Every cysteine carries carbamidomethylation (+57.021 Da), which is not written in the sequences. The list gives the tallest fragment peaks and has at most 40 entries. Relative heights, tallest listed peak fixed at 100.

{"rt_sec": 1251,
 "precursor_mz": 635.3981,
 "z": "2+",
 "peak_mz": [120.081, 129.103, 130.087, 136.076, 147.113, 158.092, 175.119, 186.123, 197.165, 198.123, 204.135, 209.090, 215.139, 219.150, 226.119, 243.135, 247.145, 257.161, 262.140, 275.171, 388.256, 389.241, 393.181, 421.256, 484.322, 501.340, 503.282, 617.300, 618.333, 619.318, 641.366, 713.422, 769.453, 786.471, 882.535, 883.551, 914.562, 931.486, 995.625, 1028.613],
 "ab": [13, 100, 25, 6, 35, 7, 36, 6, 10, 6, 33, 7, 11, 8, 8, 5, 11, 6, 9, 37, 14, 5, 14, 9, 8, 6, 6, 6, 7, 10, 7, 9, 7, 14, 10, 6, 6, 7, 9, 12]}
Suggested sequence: KINKGDIIIAGK - 99%
Mods: none | Formula: C57H104N16O16 | Theoretical neutral mass: 1268.7816 Da | Error: +0.0 ppm | Explained intensity: 59% | Backbone bonds with an ion: 8 of 11 | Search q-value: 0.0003 | Measured neutral mass: 1268.782 Da | Residues whose order the peaks leave open: K1-I2, G5-I7
Fragment ions: y1-H2O 129.103 | y3 275.171 | y1 147.113 | y2 204.135 | y1-NH3 130.087 | y8 786.471 | y4 388.256 | y10 1028.613 | b8 882.535 | b9 995.625 | b4 484.322 | b7 769.453 | y3-H2O 257.161 | y9 914.562 | y2-H2O 186.123 | y5 501.340

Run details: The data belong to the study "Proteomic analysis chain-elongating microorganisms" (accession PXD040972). Sample conditions: organism: Clostridium kluyveri-dominated enrichment culture; material: cell pellet; medium: mineral medium. Digested with trypsin. Measured on Q Exactive (HCD).